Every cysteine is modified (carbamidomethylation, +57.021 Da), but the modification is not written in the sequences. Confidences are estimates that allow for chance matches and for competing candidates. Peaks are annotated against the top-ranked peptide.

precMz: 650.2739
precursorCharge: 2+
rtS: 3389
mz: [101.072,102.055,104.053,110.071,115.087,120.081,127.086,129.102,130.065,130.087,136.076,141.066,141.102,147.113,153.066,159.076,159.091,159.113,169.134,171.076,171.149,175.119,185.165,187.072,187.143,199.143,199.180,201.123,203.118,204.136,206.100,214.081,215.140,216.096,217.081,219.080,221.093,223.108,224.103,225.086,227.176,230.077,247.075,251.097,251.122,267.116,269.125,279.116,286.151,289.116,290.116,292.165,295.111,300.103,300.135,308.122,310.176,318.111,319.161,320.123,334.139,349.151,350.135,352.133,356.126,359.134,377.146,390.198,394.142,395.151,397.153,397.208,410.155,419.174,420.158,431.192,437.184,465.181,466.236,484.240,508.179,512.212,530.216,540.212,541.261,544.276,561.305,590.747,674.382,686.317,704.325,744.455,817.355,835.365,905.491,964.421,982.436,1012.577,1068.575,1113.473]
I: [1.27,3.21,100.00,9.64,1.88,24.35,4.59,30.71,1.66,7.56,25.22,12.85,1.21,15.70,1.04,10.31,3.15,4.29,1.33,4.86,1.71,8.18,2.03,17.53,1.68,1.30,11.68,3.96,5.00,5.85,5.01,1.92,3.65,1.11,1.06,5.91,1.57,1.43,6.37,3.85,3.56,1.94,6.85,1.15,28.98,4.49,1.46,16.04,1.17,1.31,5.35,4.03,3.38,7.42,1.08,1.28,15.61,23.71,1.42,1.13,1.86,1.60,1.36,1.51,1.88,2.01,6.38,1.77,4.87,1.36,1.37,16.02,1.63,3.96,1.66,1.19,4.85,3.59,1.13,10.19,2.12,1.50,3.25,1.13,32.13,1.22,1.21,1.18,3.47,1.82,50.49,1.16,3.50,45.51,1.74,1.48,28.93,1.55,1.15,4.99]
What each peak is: 147.113 y1; 310.176 y2; 397.208 y3; 484.240 y4; 541.261 y5; 704.325 y6; 835.365 y7; 982.436 y8; 1113.473 y9; 187.072 b2; 318.111 b3; 465.181 b4; 129.102 y1-H2O; 130.087 y1-NH3; 292.165 y2-H2O; 686.317 y6-H2O; 817.355 y7-H2O; 964.421 y8-H2O; 300.103 b3-H2O; 159.076 a2; 290.116 a3; 437.184 a4; 219.080 internal DM-CO; 221.093 internal YG; 247.075 internal DM; 251.122 internal MF-CO; 267.116 internal MY-CO; 279.116 internal MF; 295.111 internal MY; 308.122 internal YGS; 352.133 internal MYG; 394.142 internal DMF; 410.155 internal MFM; 104.053 imm(M); 120.081 imm(F); 136.076 imm(Y)
Matches: {"ADMFMYGSSYK": "99%"}
Molecular formula: C58H82N12O18S2
Error: +1.6 ppm
Species: Dreissena polymorpha
Measured neutral mass: 1298.533 Da

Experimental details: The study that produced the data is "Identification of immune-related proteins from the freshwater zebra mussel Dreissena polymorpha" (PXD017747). Source species: Dreissena polymorpha. The protease used was trypsin. Note that the instrument was Q Exactive HF.